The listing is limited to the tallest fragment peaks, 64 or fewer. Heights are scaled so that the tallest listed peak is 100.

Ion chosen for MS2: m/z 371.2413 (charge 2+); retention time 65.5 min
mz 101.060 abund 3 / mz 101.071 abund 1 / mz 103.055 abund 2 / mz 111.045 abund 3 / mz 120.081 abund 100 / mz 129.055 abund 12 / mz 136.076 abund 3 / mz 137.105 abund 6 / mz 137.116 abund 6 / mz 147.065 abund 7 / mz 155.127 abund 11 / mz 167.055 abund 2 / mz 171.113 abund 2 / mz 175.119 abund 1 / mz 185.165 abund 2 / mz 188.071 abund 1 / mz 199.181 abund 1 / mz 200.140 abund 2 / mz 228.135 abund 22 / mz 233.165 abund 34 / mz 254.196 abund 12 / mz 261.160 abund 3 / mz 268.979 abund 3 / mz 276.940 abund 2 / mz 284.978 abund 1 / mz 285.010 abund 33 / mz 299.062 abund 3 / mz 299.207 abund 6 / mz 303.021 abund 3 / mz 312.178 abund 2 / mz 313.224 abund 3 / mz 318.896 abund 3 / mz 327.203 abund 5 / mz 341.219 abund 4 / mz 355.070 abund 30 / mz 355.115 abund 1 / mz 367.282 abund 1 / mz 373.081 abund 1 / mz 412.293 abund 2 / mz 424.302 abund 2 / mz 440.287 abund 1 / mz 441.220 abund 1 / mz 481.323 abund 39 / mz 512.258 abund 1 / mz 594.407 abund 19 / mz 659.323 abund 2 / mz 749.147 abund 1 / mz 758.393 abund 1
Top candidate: FLGGLVK[Label:13C(6)15N(2)] (prob. 99%)
Modified residues: a heavy SILAC label on K7
Precursor mass error: +0.6 ppm
Backbone bonds with an ion: 6 of 6
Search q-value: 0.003
Protein: Extended synaptotagmin-1 (ESYT1, Q9BSJ8)
Position in protein: 665-671
Protein's organism: Homo sapiens
Observed mass: 740.468 Da
Order taken from the database: none
Peak assignments: [(120.081, "immonium F"), (481.323, "y5"), (233.165, "a2"), (228.135, "int(LGG)"), (594.407, "y6"), (254.196, "y2"), (155.127, "y1"), (137.116, "y1-H2O"), (327.203, "int(GGLV)"), (341.219, "int(LGGL)"), (261.160, "b2"), (424.302, "y4"), (171.113, "int(LG)"), (367.282, "y3")]

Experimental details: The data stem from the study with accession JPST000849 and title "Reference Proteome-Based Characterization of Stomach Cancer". The sample was sourced from Homo sapiens. Recorded for this sample: strain: SNU-1; material: cells; health: stomach cancer; fraction: fraction 7. The proteins were cleaved with trypsin. Fragment spectra were generated by HCD and measured on Q Exactive.